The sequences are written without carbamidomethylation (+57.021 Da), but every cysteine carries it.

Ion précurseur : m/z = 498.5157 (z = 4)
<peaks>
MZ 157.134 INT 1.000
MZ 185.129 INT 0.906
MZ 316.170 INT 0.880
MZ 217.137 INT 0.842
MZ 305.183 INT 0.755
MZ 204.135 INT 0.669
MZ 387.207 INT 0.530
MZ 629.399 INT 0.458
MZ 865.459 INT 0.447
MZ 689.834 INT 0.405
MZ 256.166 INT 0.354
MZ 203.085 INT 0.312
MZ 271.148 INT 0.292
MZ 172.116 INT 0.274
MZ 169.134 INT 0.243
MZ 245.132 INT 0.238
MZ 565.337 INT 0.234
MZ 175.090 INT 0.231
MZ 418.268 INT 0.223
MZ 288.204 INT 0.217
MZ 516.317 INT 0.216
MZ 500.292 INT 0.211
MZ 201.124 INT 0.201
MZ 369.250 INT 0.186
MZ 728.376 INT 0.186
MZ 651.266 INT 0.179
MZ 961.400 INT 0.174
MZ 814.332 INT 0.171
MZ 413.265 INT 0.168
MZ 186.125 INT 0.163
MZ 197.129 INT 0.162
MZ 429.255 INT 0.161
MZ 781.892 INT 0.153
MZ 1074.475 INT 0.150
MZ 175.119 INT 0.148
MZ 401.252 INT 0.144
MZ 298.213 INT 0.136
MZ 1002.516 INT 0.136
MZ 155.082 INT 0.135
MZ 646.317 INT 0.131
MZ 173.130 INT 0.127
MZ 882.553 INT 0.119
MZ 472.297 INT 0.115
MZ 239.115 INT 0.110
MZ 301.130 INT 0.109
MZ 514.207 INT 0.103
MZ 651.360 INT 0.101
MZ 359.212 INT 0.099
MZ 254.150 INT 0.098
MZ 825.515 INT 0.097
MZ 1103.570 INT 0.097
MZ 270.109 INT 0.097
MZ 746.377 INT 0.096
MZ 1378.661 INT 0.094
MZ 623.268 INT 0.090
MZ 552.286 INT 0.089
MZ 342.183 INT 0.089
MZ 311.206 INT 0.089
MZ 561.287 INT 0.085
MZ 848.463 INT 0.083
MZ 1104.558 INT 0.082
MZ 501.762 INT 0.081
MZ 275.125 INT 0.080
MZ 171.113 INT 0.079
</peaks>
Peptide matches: {"LAMIAISGMTHHYFLTGK": "99%"}
Mods: none
Formula: C91H143N23O23S2
Theoretical neutral mass: 1990.0169 Da
Bond coverage: 13 of 17
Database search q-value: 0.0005
Precursor neutral mass: 1990.034 Da
Stretches of unproven order: L1-A2, G8-M9, H12-Y13, G17-K18
Peaks accounted for:
157.134,a2
185.129,b2
316.170,b3
217.137,internal MI-CO
305.183,y3
204.135,y2
387.207,internal AMIA
865.459,y7
689.834,y12 2+
203.085,internal AM
245.132,internal MI
565.337,y5
175.090,internal AM-CO
418.268,y4
500.292,b5
201.124,y4-NH3 2+
186.125,y2-H2O
429.255,b4
781.892,y14 2+
298.213,internal IAI
1002.516,y8
646.317,y11 2+
472.297,a5
239.115,internal TH
301.130,internal HY
1103.570,y9
746.377,y13 2+
1378.661,y12
552.286,y9 2+
561.287,internal HYFL
501.762,y8 2+
275.125,internal HH

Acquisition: The digest was prepared with trypsin. Tandem mass spectra were obtained on Q Exactive.